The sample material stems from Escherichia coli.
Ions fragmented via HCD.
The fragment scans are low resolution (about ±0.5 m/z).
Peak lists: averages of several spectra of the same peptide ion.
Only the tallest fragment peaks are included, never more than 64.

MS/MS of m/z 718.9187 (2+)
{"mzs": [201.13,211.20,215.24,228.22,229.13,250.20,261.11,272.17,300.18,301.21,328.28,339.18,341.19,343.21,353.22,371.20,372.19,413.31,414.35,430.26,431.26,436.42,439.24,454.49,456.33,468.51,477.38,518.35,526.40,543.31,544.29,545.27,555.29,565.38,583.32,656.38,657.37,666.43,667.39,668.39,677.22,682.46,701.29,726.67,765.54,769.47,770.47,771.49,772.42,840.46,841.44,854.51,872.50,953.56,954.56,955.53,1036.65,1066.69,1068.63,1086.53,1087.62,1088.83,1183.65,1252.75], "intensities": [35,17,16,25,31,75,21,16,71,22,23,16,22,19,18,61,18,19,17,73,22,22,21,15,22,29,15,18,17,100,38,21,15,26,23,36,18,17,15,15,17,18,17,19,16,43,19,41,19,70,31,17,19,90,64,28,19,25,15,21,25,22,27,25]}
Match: ALDAIIASVTESL[+6.0201]K
Estimated confidence: 99%
PTMs: a heavy SILAC label on L13
Chemical formula: C57[13C]6H111N15O22
Calculated monoisotopic mass: 1435.8229 Da
Explained intensity: 39%
Assignments: 272.17 (a3) | 300.18 (b3) | 343.21 (a4) | 353.22 (y3 or b4-H2O) | 371.20 (b4) | 372.19 (b4 iso1) | 456.33 (a5) | 477.38 (y9++) | 565.38 (y5-H2O) | 583.32 (y5) | 668.39 (b7) | 682.46 (y6) | 769.47 (y7) | 770.47 (y7 iso1) | 840.46 (y8) | 841.44 (y8 iso1) | 854.51 (b9) | 953.56 (y9) | 954.56 (y9 iso1) | 1066.69 (y10) | 1252.75 (y12)